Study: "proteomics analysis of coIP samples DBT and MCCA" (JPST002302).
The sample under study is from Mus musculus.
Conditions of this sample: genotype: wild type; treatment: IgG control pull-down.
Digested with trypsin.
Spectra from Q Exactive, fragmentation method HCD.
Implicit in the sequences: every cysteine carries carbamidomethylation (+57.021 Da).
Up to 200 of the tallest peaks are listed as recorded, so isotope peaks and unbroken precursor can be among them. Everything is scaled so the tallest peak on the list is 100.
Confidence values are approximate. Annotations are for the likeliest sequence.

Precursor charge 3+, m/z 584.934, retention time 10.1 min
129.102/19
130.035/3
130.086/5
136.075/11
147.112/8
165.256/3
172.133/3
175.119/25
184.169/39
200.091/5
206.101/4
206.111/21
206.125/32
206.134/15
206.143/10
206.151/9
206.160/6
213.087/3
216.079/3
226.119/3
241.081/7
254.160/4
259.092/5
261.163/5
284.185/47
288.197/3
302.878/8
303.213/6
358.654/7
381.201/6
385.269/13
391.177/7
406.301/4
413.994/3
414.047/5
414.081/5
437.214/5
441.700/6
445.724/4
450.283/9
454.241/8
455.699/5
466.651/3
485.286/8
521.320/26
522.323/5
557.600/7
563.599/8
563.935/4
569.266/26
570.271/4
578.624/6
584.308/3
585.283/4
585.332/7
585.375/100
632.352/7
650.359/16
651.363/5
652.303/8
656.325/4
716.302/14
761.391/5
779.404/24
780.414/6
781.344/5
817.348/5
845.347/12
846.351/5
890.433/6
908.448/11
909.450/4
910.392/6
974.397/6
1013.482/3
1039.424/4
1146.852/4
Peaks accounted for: y1 = 175.119 | b2 = 254.160 | y4 2+ = 261.163 | b6 2+ = 358.654 | y6-H2O 2+ = 381.201 | b4-NH3 = 437.214 | y7-H2O 2+ = 445.724 | y3 = 450.283 | b4 = 454.241 | y4 = 521.320 | y4 13C = 522.323 | precursor-CH4SO 3+ = 563.599 | precursor-CH4SO 3+ 13C = 563.935 | b5 = 569.266 | b5 13C = 570.271 | y5 = 650.359 | y5 13C = 651.363 | b6-CH4SO = 652.303 | b6 = 716.302 | y6-H2O = 761.391 | y6 = 779.404 | y6 13C = 780.414 | b7-CH4SO = 781.344 | a7 = 817.348 | b7 = 845.347 | b7 13C = 846.351 | y7-H2O = 890.433 | y7 = 908.448 | y7 13C = 909.450 | b8-CH4SO = 910.392 | b8 = 974.397 | b9-CH4SO = 1039.424
Interpretation: RPAEDM(ox)EEEQ(deam)AFKR
Chance of being right: 0.99
Modified residues: oxidation on M6 and deamidation on Q10; Elemental formula: C72H113N21O28S; Theoretical neutral mass: 1751.7785 Da; Intensity explained: 37%; Protein: Heterogeneous nuclear ribonucleoprotein K (Hnrnpk, P61979); Location: 22-35; Organism: Mus musculus; Observed mass: 1751.780 Da; Residues the ladder does not order: R1-P2, A3-E4, F12-K13